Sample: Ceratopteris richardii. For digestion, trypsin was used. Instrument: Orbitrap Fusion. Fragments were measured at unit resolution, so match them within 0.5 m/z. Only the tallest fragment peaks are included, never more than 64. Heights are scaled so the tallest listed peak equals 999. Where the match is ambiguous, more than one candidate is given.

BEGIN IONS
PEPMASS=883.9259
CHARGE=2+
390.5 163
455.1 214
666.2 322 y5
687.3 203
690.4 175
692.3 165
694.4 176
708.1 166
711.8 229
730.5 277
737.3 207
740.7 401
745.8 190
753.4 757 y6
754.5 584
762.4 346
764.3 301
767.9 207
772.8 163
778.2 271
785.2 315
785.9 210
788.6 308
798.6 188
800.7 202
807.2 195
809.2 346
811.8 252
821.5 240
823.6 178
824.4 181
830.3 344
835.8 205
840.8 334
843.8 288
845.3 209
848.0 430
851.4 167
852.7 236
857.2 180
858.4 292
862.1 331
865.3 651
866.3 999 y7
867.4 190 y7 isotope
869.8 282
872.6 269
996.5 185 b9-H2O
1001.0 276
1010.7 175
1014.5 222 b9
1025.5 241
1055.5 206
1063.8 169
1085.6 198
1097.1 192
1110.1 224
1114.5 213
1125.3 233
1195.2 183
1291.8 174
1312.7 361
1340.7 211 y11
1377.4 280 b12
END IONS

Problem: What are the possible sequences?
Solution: AIELDDEDISYITNR, probability 99%

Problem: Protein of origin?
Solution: STI1 domain-containing protein (KP509_03G097700, A0A8T2V613), residues 280 to 294.

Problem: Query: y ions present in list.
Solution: y5, y6, y7 and y11.

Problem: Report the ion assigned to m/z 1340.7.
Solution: m/z 1340.7 corresponds to y11, i.e. the last 11 residues (DDEDISYITNR), charge 1+.